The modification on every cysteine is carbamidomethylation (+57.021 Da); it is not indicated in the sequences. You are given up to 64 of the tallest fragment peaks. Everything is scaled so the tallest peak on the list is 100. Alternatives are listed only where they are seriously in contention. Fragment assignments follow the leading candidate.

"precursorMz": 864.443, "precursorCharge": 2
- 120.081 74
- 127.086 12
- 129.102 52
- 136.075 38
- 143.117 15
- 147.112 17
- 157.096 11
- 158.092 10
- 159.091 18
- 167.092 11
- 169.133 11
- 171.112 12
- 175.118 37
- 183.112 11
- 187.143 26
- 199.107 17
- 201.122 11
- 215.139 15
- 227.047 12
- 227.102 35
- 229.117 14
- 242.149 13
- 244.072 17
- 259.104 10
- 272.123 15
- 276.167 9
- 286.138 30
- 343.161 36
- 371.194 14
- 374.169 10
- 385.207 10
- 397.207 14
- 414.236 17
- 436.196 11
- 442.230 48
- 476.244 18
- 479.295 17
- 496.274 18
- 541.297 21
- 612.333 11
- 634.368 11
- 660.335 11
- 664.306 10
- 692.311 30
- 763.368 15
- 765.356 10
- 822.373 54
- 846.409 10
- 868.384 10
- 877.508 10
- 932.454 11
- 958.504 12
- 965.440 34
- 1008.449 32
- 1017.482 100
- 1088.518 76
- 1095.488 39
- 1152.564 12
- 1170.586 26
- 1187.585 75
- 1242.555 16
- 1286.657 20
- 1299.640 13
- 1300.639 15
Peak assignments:
m/z 129.10: a2
m/z 157.10: b2
m/z 158.09: y1-NH3
m/z 175.12: y1
m/z 272.12: internal GVD
m/z 286.14: internal VDA
m/z 343.16: internal GVDA
m/z 371.19: b4
m/z 385.21: internal VDAV
m/z 397.21: internal APLD
m/z 414.24: a5
m/z 442.23: b5
m/z 476.24: y4
m/z 541.30: b6
m/z 692.31: y6
m/z 1017.48: y9
m/z 1088.52: y10
m/z 1187.59: y11
m/z 1286.66: y12
ID: VGVDAVVAPLDTDETAR
Probability: 99%
Modifications: none
Elemental formula: C73H122N20O28
Calculated monoisotopic mass: 1726.8737 Da
Intensity explained: 44%
Bond coverage: 9 of 16
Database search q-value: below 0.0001
Protein match: Uncharacterized protein (PTTT1_LOCUS39432, A0A8J9X589)
Protein positions: 142-158
Measured neutral mass: 1726.871 Da
Order not fixed by the main ion series: V1-G2, V3-D4, P9-D11, T12-D13, E14-A16

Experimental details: The sample is from Phaeodactylum tricornutum. Recorded for this sample: material: cells. Enzymatic digestion was performed using trypsin. Data were collected on Q Exactive Plus.